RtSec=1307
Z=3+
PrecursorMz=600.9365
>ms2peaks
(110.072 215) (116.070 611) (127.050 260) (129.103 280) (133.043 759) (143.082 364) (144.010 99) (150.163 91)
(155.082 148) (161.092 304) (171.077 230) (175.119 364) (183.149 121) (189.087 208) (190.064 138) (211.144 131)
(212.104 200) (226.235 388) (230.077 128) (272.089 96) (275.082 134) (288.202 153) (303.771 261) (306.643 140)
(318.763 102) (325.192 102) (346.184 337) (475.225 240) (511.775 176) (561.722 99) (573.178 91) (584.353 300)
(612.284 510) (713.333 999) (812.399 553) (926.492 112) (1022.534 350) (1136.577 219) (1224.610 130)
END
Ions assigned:
  175.12 y1
  346.18 y3
  475.23 y4
  612.28 y5
  306.64 y5(2+)
  713.33 y6
  812.40 y7
  1022.53 y9
  511.78 y9(2+)
  1136.58 y11
  189.09 b2
  171.08 b2-H2O
  161.09 a2
  155.08 int GP
  183.15 int PL-CO
  211.14 int PL
  212.10 int GGP
  230.08 int GGD
  275.08 int C(cam)GG
  110.07 imm(H)
  133.04 imm(C(cam))
Call: STC(cam)GGDSGGPLVTHEGNR
Conf.: 99%
Chemical formula: C70H113N25O29S
Mass error: +1.1 ppm
Explained intensity: 64%
Cleavages seen: 9 of 17
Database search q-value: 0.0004

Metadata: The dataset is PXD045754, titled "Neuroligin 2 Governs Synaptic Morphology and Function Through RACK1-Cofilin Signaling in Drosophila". The sample analysed here came from Drosophila melanogaster. The sample: extract: affinity pull-down. The digesting enzyme was trypsin. Which instrument and fragmentation? Q Exactive and HCD.